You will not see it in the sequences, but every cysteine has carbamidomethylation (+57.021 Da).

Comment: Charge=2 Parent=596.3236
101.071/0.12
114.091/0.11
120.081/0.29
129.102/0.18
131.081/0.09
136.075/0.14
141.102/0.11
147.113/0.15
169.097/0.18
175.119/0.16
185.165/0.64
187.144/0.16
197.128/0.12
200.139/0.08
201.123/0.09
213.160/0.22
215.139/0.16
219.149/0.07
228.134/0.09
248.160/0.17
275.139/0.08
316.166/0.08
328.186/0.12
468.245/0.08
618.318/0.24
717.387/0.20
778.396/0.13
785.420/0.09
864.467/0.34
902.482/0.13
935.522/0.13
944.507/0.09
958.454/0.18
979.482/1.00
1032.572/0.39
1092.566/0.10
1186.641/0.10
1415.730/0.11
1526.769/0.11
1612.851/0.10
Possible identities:
1. VIDFVNETVR (confidence 0.99)
Molecular formula: C53H86N14O17 | Theoretical neutral mass: 1190.6295 Da | Intensity explained: 43% | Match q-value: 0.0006 | Stretches of unproven order: N6-V9
Identified fragments: y8 979.482 | a2 185.165 | F immonium 120.081 | y5 618.318 | b2 213.160 | y6 717.387 | y1 175.119 | b3 328.186 | y9 1092.566 | int(TV) 201.123

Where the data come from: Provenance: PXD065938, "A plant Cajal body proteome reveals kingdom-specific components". Sample organism: Nicotiana benthamiana. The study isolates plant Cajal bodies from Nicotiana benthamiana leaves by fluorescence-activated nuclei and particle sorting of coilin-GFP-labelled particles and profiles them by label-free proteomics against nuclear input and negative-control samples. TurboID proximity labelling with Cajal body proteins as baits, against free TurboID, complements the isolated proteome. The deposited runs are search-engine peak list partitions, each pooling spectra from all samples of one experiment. The sample: material: leaf nuclear fractions and isolated Cajal bodies; extract: fluorescence-activated sorted nuclei and particles, crosslink reversed; method: label-free, Orbitrap Exploris 480, top20 HCD; pooled peak list. Proteolysis was carried out with trypsin. Fragment m/z values are singly charged equivalents where a charge could be assigned, and as recorded otherwise.